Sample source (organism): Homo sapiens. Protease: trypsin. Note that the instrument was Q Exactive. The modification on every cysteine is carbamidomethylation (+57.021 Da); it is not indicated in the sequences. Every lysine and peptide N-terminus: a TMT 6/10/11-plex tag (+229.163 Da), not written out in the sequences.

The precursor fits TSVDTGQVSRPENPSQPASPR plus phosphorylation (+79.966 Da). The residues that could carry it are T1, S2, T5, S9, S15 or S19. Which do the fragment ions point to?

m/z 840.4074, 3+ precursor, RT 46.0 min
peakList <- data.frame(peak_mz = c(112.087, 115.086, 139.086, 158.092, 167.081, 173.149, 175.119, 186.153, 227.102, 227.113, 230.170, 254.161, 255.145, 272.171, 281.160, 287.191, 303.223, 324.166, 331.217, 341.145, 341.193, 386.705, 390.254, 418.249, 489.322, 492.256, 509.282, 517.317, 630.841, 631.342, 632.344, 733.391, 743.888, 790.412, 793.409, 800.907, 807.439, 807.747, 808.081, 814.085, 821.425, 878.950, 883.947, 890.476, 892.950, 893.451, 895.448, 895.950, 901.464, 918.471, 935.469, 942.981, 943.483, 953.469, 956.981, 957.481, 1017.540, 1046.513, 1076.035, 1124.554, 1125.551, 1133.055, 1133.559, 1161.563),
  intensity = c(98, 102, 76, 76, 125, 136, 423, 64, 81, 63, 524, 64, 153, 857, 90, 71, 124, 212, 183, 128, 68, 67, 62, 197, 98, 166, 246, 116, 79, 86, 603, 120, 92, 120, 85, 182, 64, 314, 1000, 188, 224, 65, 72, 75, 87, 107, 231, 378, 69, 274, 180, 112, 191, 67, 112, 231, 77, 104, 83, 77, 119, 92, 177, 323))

Site assignment: S19 (TSVDTGQVSRPENPSQPAS(+79.97)PR). The ions b15++ at 892.950 and b16++ at 956.981 fit S19 and not S15. Fits S19, not S9: b12++ at 743.888, b13++ at 800.907 and b16++ at 956.981. ion(s): b6 at 790.412, b13++ at 800.907 and b7 at 918.471 | fits: S19 | does not fit: T5.

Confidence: highly likely, 95%
Fragment annotation: [(175.119, "y1"), (272.171, "y2"), (331.217, "b1"), (418.249, "b2"), (517.317, "b3"), (632.344, "b4"), (733.391, "b5"), (790.412, "b6"), (918.471, "b7"), (1017.540, "b8"), (630.841, "b10++"), (743.888, "b12++"), (800.907, "b13++"), (892.950, "b15++"), (956.981, "b16++"), (158.092, "y1-NH3"), (254.161, "y2-H2O"), (255.145, "y2-NH3"), (341.193, "y3-H3PO4"), (509.282, "y5-H3PO4"), (821.425, "y8-H3PO4"), (935.469, "y9-H3PO4"), (1161.563, "y11-H3PO4"), (895.448, "y17-H3PO4++"), (883.947, "b15-H2O++"), (303.223, "a1"), (390.254, "a2"), (489.322, "a3"), (890.476, "a7"), (807.747, "prec-H3PO4+++"), (227.102, "internal PE"), (341.145, "internal PEN"), (112.087, "immonium R-NH3"), (230.170, "cleaved tag"), (631.342, "b10++ 13C"), (893.451, "b15++ 13C"), (895.950, "y17-H3PO4++ 13C"), (957.481, "b16++ 13C")]